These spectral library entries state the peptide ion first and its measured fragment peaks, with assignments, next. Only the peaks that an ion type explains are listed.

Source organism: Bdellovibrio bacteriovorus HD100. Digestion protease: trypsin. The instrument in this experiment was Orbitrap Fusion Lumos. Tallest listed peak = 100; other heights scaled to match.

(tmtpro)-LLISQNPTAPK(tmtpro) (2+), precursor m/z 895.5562
305.214	8	intact tag
390.304	7	a1
418.299	31	b1
451.321	9	y1
503.387	5	a2
531.382	44	b2
548.372	100	y2
619.410	11	y3
644.465	28	b3
731.501	8	b4
817.510	29	y5
841.554	6	b5-H2O
859.561	9	b5
931.551	8	y6
973.601	22	b6
1146.635	5	y8
1171.702	4	b8
1224.719	4	b9-H2O
Match probability: 0.99

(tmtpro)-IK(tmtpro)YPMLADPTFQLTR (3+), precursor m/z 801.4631
305.214	5	intact tag
390.303	5	a1
418.298	10	b1
425.803	11	b2++
474.233	3	PTFQ internal
507.335	24	b3++
621.382	15	b5++
677.922	6	b6++
713.442	4	b7++
770.954	23	b8++
845.456	4	y7-NH3
862.476	100	y7
977.501	6	y8
993.044	5	y14++
1048.539	7	y9
1161.623	5	y10
1389.716	18	y12
1552.777	5	y13
1553.781	6	y13 13C
Match probability: 0.99